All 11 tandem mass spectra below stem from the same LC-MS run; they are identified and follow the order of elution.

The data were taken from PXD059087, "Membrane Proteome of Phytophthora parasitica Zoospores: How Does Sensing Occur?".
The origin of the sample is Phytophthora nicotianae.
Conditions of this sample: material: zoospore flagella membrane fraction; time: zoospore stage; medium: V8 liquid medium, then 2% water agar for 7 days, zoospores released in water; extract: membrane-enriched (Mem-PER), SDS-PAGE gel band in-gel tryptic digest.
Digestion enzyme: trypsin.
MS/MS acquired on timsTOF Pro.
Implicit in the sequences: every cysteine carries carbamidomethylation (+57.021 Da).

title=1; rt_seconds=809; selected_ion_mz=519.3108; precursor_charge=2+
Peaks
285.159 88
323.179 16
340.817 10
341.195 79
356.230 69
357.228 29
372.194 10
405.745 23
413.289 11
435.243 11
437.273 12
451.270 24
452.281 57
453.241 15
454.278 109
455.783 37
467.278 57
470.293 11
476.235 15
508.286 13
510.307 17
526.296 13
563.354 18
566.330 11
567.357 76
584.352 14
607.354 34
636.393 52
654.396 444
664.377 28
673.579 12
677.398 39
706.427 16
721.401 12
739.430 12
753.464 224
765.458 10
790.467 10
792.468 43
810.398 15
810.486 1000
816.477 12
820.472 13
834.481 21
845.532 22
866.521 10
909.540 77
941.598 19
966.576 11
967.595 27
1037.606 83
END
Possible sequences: {"AGVGVSIIHGK": 0.99}
Peaks accounted for: 285.16 [b4]; 341.20 [y3]; 405.75 [y8^2]; 451.27 [int SIIH]; 453.24 [b6-18]; 454.28 [y4]; 510.31 [parent-18^2]; 566.33 [b7-18]; 567.36 [y5]; 636.39 [y6-18]; 654.40 [y6]; 753.46 [y7]; 792.47 [y8-18]; 810.49 [y8]; 816.48 [b9-18]; 834.48 [b9]; 909.54 [y9]; 966.58 [y10]

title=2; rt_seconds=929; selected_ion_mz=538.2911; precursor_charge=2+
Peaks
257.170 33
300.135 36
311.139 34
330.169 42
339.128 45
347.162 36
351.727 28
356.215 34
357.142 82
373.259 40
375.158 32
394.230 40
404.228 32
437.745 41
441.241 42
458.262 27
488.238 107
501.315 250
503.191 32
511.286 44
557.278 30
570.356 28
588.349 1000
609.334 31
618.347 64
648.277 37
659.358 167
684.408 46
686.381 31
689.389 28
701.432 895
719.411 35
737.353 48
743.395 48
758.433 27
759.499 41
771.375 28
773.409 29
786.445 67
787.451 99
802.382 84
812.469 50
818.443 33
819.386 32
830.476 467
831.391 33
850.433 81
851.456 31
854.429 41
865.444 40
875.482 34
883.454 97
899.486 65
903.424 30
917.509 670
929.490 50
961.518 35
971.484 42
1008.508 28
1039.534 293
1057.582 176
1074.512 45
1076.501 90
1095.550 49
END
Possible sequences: {"GTSELSQVVR": 0.99}
Peaks accounted for: 330.17 [int SEL]; 357.14 [b4-18]; 373.26 [y3]; 375.16 [b4]; 488.24 [b5]; 501.32 [y4]; 588.35 [y5]; 684.41 [y6-17]; 701.43 [y6]; 812.47 [y7-18]; 830.48 [y7]; 883.45 [b9-18]; 899.49 [y8-18]; 917.51 [y8]

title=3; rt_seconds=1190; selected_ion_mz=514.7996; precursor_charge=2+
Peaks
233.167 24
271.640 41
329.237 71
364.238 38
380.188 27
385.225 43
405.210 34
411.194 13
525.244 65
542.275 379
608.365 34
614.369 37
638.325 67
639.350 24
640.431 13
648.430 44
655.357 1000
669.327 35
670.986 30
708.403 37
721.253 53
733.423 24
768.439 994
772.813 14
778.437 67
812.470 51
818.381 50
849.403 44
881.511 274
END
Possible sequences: {"FLLLHETR": 0.99}
Peaks accounted for: 233.17 [a2]; 271.64 [y4^2]; 364.24 [int LLH]; 405.21 [y3]; 525.24 [y4-17]; 542.28 [y4]; 638.33 [y5-17]; 655.36 [y5]; 768.44 [y6]; 881.51 [y7]

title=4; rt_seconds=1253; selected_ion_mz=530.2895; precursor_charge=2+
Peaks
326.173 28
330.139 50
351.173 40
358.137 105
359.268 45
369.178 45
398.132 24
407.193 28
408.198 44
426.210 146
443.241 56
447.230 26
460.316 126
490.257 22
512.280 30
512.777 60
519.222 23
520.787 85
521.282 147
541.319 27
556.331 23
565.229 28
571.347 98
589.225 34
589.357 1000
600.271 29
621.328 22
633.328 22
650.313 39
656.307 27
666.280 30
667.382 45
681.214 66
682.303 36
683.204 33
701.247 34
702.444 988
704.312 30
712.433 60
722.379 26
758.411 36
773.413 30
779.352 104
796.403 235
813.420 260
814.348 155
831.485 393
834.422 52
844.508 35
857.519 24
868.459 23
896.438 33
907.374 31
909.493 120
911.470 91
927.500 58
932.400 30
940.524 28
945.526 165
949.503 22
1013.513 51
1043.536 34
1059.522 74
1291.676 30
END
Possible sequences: {"GGNEIETLVK": 0.99}
Peaks accounted for: 358.14 [b4]; 359.27 [y3]; 460.32 [y4]; 521.28 [parent-18^2]; 571.35 [y5-18]; 589.36 [y5]; 600.27 [b6]; 702.44 [y6]; 831.49 [y7]; 896.44 [b9-17]; 945.53 [y8]

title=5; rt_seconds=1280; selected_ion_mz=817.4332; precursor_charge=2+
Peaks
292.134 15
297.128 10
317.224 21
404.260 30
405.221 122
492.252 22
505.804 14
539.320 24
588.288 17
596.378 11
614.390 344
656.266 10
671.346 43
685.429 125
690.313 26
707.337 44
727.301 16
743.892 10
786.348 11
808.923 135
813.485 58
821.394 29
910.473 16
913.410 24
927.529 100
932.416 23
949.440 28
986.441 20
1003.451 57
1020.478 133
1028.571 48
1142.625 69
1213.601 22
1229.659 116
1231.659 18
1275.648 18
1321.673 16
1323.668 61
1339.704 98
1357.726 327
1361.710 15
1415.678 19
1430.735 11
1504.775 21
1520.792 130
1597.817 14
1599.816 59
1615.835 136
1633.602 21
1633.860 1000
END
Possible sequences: {"LYQSNTNQAPLSLGK": 0.99}
Peaks accounted for: 317.22 [y3]; 404.26 [y4]; 405.22 [b3]; 492.25 [b4]; 588.29 [b5-18]; 596.38 [y6-18]; 614.39 [y6]; 685.43 [y7]; 690.31 [b6-17]; 707.34 [b6]; 808.92 [parent-17^2]; 813.49 [y8]; 821.39 [b7]; 927.53 [y9]; 932.42 [b8-17]; 949.44 [b8]; 1003.45 [b9-17]; 1020.48 [b9]; 1028.57 [y10]; 1142.63 [y11]; 1213.60 [b11-17]; 1229.66 [y12]; 1339.70 [y13-18]; 1357.73 [y13]; 1430.74 [b13]; 1520.79 [y14]; 1633.86 [parent]

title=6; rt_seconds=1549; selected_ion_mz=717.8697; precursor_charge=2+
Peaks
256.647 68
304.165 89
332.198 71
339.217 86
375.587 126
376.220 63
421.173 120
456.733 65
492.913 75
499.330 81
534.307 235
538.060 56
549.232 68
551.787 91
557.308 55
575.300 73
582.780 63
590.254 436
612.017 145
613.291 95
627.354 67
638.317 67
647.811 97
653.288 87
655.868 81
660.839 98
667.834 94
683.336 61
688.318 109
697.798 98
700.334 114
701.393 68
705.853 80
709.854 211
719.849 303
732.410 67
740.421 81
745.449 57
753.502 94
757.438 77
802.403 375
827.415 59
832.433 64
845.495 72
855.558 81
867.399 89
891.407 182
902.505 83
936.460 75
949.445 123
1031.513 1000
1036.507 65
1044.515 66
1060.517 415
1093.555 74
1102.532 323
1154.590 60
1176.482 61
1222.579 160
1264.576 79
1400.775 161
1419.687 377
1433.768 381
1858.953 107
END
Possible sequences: {"VLYEQLVGNDER": 0.90}
Peaks accounted for: 304.17 [y2]; 376.22 [b3]; 456.73 [y8-18^2]; 590.25 [y5]; 802.40 [y7]; 902.51 [b8]; 1222.58 [y10]

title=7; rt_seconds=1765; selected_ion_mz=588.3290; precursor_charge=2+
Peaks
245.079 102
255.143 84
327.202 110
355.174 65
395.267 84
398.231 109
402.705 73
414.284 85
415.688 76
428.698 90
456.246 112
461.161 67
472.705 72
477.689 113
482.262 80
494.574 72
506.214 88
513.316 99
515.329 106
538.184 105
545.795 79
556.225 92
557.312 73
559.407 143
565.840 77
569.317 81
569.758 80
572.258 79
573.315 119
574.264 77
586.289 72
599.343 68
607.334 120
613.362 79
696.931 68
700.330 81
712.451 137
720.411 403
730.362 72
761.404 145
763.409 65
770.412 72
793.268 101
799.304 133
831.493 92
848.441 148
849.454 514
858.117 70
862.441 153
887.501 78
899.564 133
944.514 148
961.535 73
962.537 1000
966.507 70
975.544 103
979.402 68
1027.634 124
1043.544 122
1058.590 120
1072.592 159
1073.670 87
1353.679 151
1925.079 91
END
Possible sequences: {"NVLELM[Oxidation]LATR": 0.90}
Peaks accounted for: 327.20 [b3]; 456.25 [b4]; 720.41 [y6]; 849.45 [y7]; 962.54 [y8]

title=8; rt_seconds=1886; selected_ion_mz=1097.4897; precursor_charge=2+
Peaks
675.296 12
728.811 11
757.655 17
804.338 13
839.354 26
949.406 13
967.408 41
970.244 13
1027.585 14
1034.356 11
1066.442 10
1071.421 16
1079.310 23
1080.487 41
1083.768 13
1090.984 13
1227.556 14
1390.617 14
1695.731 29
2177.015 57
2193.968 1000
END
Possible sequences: {"SGENLSSEYFLQQYEDER": 0.90}
Peaks accounted for: 675.30 [b7]; 804.34 [b8]; 839.35 [y6]; 967.41 [b9]; 1080.49 [y8]; 1227.56 [b11]; 1390.62 [y10]; 2193.97 [parent]

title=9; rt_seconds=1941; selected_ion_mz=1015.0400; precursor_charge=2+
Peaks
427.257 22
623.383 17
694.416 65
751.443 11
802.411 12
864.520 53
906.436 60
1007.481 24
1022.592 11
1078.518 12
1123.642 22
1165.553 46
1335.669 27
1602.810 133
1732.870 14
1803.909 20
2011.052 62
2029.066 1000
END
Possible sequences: {"LLAEPVAGISATPYEDNLR": 0.90}
Peaks accounted for: 427.26 [b4]; 623.38 [b6]; 694.42 [b7]; 751.44 [b8]; 864.52 [b9]; 906.44 [y7]; 1007.48 [y8]; 1022.59 [b11]; 1078.52 [y9]; 1123.64 [b12]; 1165.55 [y10]; 1335.67 [y12]; 1602.81 [y15]; 2029.07 [parent]

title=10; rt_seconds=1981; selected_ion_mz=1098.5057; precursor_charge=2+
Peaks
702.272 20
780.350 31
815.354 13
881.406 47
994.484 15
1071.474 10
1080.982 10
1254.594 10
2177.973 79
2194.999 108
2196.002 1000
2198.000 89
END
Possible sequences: {"GNEDSAQLQQMLTSCMINR": 0.90}
Peaks accounted for: 702.27 [b7]; 780.35 [y6]; 815.35 [b8]; 881.41 [y7]; 994.48 [y8]; 1071.47 [b10]; 2196.00 [parent]

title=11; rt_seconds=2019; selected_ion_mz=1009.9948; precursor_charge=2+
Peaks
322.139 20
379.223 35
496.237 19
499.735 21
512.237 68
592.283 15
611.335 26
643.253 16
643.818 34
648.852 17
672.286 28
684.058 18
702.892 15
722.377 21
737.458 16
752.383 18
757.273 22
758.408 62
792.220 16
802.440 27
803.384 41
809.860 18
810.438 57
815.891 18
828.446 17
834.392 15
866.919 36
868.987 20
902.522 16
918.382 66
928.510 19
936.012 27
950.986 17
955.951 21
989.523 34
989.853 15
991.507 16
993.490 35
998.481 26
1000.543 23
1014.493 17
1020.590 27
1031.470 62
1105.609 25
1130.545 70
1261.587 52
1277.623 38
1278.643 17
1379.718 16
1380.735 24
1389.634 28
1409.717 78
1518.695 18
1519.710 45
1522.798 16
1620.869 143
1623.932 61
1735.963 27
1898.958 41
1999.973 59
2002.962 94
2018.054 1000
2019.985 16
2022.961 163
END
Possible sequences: {"LSSTLQQMVLDQYYSDK": 0.90}
Peaks accounted for: 512.24 [y4]; 758.41 [b7]; 815.89 [y13^2]; 918.38 [y7]; 1031.47 [y8]; 1130.55 [y9]; 1261.59 [y10]; 1389.63 [y11]